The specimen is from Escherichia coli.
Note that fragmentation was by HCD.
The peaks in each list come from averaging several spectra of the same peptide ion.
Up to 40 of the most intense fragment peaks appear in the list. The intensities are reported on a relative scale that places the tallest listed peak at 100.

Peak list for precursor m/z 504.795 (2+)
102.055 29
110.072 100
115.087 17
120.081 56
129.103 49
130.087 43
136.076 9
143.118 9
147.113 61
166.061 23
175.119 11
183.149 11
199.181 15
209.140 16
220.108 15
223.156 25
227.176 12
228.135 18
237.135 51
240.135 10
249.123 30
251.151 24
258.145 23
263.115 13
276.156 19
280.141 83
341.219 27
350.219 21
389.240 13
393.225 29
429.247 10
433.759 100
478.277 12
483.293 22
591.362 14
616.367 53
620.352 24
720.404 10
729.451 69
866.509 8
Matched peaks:
mz,ion
147.113,y1
276.156,y2
389.240,y3
616.367,y5
729.451,y6
866.509,y7
433.759,y7++
280.141,b2
393.225,b3
620.352,b5
129.103,y1-H2O
130.087,y1-NH3
258.145,y2-H2O
115.087,a1
199.181,int. II-CO
223.156,int. HI-CO
227.176,int. II
228.135,int. IN
251.151,int. HI
341.219,int. IIN
478.277,int. HIIN
102.055,immonium E
110.072,immonium H
Peptide: (carb)-VHIINLEK
Match probability: 99%
Elemental formula: C45H77N13O13
Calculated mass: 1007.5764 Da
Intensity explained: 72%
Taxon: Escherichia coli
Order taken from the database: I4-N5